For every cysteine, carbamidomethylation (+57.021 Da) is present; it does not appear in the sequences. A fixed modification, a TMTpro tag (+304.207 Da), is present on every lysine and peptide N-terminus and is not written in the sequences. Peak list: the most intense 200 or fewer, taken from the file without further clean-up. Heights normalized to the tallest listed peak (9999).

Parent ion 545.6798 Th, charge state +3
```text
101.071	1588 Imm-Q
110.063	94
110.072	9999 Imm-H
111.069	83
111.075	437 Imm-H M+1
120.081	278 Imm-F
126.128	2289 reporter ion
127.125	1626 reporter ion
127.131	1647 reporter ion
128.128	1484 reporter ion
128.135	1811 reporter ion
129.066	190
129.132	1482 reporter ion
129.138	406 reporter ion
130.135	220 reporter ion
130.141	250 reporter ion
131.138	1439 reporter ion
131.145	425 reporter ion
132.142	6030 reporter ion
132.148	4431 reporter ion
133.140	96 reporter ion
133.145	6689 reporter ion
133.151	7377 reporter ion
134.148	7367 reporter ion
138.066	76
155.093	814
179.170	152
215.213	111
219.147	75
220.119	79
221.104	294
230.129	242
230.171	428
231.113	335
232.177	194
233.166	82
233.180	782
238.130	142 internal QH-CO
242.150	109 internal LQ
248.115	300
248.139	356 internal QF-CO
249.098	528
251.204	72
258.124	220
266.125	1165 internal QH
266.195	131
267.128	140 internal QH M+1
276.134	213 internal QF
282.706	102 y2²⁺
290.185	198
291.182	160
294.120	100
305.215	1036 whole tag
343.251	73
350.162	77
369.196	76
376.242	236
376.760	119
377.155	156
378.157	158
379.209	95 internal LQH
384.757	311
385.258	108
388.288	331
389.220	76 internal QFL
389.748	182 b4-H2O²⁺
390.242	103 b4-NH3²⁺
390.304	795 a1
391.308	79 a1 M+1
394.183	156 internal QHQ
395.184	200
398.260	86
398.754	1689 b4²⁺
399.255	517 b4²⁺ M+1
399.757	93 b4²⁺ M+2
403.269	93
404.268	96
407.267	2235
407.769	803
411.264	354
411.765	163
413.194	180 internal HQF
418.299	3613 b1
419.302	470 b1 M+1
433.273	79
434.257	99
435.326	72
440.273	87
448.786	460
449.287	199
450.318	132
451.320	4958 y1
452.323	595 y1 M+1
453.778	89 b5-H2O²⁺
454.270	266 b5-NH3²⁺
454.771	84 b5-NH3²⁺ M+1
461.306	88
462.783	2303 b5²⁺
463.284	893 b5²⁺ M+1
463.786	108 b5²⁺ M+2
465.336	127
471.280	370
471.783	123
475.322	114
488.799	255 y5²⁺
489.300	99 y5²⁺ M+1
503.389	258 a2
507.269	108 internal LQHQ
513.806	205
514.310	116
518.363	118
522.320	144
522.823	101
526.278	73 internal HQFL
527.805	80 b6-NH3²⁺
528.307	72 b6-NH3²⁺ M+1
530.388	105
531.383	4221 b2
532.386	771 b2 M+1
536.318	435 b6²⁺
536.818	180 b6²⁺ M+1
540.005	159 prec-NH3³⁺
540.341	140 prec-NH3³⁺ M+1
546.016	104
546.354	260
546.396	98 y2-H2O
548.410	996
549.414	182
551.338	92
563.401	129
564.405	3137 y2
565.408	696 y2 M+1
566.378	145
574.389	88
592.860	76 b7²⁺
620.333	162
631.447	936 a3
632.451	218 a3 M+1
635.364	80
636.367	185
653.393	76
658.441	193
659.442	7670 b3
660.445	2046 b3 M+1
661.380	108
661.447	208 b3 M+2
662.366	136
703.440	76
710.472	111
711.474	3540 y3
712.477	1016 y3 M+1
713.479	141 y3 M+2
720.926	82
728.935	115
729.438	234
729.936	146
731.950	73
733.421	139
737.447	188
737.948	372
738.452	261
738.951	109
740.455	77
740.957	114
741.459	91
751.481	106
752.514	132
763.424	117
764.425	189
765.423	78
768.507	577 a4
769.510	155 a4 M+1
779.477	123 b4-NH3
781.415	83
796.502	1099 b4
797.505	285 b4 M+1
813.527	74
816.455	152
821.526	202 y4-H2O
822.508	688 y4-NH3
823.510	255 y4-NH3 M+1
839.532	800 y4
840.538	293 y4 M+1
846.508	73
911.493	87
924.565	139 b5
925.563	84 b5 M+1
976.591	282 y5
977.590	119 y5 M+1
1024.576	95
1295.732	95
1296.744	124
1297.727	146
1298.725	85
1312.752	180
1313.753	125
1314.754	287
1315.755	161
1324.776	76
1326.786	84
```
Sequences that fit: {"LLQHQFLK": 0.99}
Chemical formula: C65[13C]14H129N15[15N]4O17; Theoretical neutral mass: 1634.0165 Da; Intensity explained: 83%; Bonds covered: 7 of 7; From protein: Serine/threonine-protein kinase PAK 1 (PAK1, Q13153); Position in protein: 515-522; Species: Homo sapiens

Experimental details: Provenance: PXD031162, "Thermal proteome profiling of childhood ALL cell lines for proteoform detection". Sample from Homo sapiens. Sample conditions: material: cells; health: childhood B cell precursor acute lymphoblastic leukemia; extract: soluble protein after heat treatment; fraction: 56. The protease here was trypsin. The fragmentation method was HCD, and the measurements were made on Q Exactive HF.